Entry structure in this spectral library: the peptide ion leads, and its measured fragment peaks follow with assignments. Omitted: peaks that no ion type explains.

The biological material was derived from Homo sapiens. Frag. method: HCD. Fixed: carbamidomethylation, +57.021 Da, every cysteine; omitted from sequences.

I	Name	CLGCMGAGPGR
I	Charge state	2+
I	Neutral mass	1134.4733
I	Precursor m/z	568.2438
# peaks
- (86.097 152) "immonium L/I"
- (133.043 258) "a1"
- (175.118 36) "y1"
- (226.118 33) "int AGP"
- (246.127 999) "a2"
- (274.122 192) "b2"
- (329.192 80) "y3"
- (331.143 148) "b3"
- (369.188 27) "y4-NH3"
- (386.212 147) "y4"
- (457.251 68) "y5"
- (514.274 303) "y6"
- (559.233 35) "parent-H2O++"
- (645.314 292) "y7"
- (805.345 167) "y8"
- (862.363 899) "y9"
- (975.458 59) "y10"
Match probability: 99%

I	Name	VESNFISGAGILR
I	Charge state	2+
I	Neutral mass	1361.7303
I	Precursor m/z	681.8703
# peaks
- (120.080 40) "immonium F"
- (175.118 73) "y1"
- (199.070 23) "int ES-H2O"
- (201.123 266) "a2"
- (202.082 83) "int SN"
- (217.082 17) "int ES"
- (229.118 237) "b2"
- (234.122 19) "int NF-CO"
- (262.117 14) "int NF"
- (288.201 51) "y2"
- (298.137 22) "b3-H2O"
- (313.114 20) "int ESN-H2O"
- (316.150 63) "b3"
- (331.125 16) "int ESN"
- (349.149 118) "int SNF"
- (412.181 17) "b4-H2O"
- (413.164 41) "b4-NH3"
- (430.190 23) "b4"
- (458.310 84) "y4"
- (478.191 63) "int ESNF"
- (529.342 19) "y5"
- (549.267 43) "a5"
- (560.237 20) "b5-NH3"
- (577.260 67) "b5"
- (586.365 277) "y6"
- (673.398 999) "y7"
- (786.480 641) "y8"
- (933.545 263) "y9"
- (1030.559 25) "y10-NH3"
- (1047.587 110) "y10"
- (1116.623 15) "y11-H2O"
- (1117.585 51) "y11-NH3"
- (1134.622 409) "y11"
- (1246.643 20) "y12-NH3"
- (1263.682 21) "y12"
Match probability: 99%

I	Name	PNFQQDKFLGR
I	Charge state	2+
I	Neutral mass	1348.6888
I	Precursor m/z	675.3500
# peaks
- (120.081 207) "immonium F"
- (158.092 49) "y1-NH3"
- (175.119 195) "y1"
- (184.108 166) "a2"
- (195.076 38) "b2-NH3"
- (212.103 999) "b2"
- (232.140 309) "y2"
- (234.123 117) "int NF-CO"
- (262.118 55) "int NF"
- (276.134 88) "int FQ"
- (331.175 36) "a3"
- (341.161 26) "b3-H2O"
- (345.224 194) "y3"
- (359.171 303) "b3"
- (390.177 39) "int NFQ"
- (459.235 30) "a4"
- (470.201 47) "b4-NH3"
- (487.231 53) "b4"
- (487.268 46) "y8-H2O++"
- (487.757 112) "y8-NH3++"
- (492.292 265) "y4"
- (496.273 43) "y8++"
- (569.803 302) "y9++"
- (615.289 45) "b5"
- (618.312 115) "y10-NH3++"
- (620.387 439) "y5"
- (626.824 318) "y10++"
- (666.345 57) "parent-H2O++"
- (666.838 244) "parent-NH3++"
- (730.313 68) "b6"
- (735.414 283) "y6"
- (845.460 37) "y7-H2O"
- (846.443 92) "y7-NH3"
- (863.471 420) "y7"
- (973.520 53) "y8-H2O"
- (974.506 120) "y8-NH3"
- (991.530 348) "y8"
- (1121.579 38) "y9-NH3"
- (1138.599 378) "y9"
- (1235.622 70) "y10-NH3"
- (1252.640 145) "y10"
Match probability: 99%

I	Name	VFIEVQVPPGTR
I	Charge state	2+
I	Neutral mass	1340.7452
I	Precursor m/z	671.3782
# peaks
- (120.081 102) "immonium F"
- (175.119 18) "y1"
- (197.130 11) "int VP"
- (201.124 21) "int EV-CO"
- (211.108 12) "int EV-H2O"
- (215.139 30) "int IE-CO"
- (219.149 138) "a2"
- (228.134 25) "int VQ"
- (229.118 20) "int EV"
- (233.166 28) "int FI-CO"
- (243.133 90) "int IE"
- (247.144 254) "b2"
- (261.160 26) "int FI"
- (327.202 14) "int VQV"
- (342.202 54) "int IEV"
- (357.177 52) "int EVQ"
- (360.229 63) "b3"
- (390.204 75) "int FIE"
- (430.241 59) "y4"
- (461.277 16) "a4"
- (489.271 149) "b4"
- (509.283 21) "y5-H2O"
- (527.294 999) "y5"
- (570.333 23) "b5-H2O"
- (588.344 81) "b5"
- (626.362 231) "y6"
- (716.398 90) "b6"
- (737.399 57) "y7-NH3"
- (754.422 300) "y7"
- (815.467 106) "b7"
- (853.490 186) "y8"
- (982.540 121) "y9"
- (1095.618 68) "y10"
Match probability: 99%